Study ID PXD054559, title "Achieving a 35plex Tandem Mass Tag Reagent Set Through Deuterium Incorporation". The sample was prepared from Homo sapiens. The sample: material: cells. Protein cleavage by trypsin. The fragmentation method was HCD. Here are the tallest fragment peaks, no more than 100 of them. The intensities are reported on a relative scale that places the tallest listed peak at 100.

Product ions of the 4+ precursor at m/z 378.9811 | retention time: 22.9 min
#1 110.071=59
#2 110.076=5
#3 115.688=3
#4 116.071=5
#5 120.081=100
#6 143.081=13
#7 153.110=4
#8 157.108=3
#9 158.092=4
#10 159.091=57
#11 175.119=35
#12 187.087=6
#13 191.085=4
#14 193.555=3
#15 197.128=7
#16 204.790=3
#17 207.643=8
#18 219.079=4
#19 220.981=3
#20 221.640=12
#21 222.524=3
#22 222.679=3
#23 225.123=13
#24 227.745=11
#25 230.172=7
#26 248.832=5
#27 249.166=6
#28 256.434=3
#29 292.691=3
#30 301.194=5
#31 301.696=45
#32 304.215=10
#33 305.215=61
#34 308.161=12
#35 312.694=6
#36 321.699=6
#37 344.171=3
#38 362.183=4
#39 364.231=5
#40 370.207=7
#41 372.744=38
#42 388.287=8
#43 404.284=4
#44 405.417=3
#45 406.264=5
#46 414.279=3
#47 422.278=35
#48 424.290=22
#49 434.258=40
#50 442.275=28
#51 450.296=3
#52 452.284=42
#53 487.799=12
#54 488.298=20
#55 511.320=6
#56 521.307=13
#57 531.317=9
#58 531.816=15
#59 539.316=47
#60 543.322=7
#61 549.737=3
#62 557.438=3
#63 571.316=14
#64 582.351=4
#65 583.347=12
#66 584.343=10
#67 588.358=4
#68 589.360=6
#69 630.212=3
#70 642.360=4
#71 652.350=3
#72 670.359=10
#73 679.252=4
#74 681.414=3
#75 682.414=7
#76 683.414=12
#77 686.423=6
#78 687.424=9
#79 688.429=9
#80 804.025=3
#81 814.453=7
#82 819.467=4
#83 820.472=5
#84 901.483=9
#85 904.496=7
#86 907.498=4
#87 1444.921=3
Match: (tmtpro)-FSMVHK(tmtpro)R
Confidence in the match: 99%
Other contenders: -
Molecular formula: C56[13C]14H115N15[15N]4O15S
Monoisotopic mass: 1511.8892 Da
Precursor error: +4.0 ppm
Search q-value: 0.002
Protein: BOS complex subunit NCLN (NCLN, Q969V3)
Position in protein: 354-360
Species: Homo sapiens
Observed mass: 1511.895 Da
Order not shown by the fragments: none
Peak labels:
ion	m/z
y1	175.119
y2^2	304.215
y3^2	372.744
y3^3	248.832
y4^2	422.278
y5^2	487.799
y6^2	531.317
b1	452.284
b2	539.316
b3	670.359
y1-18	157.108
y1-17	158.092
y3-17^2	364.231
b2-18	521.307
b3-18	652.350
a1	424.290
a2	511.320
a3	642.360
internal SM-28	191.085
internal SM	219.079
Imm-H	110.071
Imm-F	120.081
intact tag	305.215